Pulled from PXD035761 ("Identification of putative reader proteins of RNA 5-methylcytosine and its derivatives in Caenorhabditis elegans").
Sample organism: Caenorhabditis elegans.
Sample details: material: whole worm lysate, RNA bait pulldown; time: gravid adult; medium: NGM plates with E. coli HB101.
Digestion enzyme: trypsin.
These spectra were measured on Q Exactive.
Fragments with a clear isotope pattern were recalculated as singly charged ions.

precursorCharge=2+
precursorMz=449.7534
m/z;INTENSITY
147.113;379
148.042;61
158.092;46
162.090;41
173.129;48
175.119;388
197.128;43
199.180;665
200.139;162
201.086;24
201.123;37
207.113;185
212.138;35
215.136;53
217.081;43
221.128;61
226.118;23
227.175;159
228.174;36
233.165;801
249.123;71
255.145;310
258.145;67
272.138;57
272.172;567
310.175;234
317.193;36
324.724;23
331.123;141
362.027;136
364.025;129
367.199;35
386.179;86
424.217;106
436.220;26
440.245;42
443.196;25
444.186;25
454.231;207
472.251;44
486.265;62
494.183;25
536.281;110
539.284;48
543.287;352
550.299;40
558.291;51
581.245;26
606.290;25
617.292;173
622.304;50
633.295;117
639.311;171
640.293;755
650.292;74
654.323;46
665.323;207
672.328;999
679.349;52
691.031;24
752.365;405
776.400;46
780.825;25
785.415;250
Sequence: ILEAAEPR
Estimated confidence: confident, 99%
Chemical formula: C39H67N11O13; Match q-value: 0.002; Taxon: Caenorhabditis elegans; Measured neutral mass: 897.492 Da
Fragment assignments:
y6 672.33
a2 199.18
y2 272.17
y1 175.12
y5 543.29
y2-NH3 255.15
y7 785.42
b2 227.18
y6-H2O 654.32
y1-NH3 158.09
y4 472.25